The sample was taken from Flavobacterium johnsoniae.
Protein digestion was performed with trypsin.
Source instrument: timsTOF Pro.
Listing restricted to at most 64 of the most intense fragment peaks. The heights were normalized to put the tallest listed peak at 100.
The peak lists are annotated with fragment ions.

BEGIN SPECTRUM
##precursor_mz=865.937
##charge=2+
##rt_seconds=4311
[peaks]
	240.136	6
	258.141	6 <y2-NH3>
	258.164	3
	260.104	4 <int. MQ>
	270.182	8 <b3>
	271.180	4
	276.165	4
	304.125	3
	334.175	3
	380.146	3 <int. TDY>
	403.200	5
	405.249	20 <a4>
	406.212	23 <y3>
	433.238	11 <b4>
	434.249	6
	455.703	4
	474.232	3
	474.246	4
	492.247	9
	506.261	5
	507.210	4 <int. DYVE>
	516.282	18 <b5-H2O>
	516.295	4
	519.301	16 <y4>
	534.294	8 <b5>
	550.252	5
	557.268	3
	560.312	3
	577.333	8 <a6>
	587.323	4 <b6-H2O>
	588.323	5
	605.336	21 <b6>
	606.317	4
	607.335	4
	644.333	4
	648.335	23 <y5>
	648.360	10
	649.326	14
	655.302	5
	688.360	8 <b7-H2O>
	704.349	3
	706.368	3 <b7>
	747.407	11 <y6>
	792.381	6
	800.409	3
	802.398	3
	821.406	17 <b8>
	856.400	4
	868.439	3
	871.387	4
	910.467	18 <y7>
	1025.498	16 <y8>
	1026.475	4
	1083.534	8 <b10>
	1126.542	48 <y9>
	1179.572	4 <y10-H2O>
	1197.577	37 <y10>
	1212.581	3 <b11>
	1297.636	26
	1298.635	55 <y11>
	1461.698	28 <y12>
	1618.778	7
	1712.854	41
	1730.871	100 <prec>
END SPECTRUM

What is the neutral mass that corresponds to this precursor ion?
Evaluating 2 × (m/z − 1.00728) gives 1729.859 Da.

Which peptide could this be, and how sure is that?
IGVYTATDYVEIMQK
Chance of being right: 99%
Other contenders: nothing close

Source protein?
Acyl-[acyl-carrier-protein] desaturase (SAMN05444388_108145, A0A1M6PN58), residues 261 to 275.

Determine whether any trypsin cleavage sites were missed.
Missed sites: 0.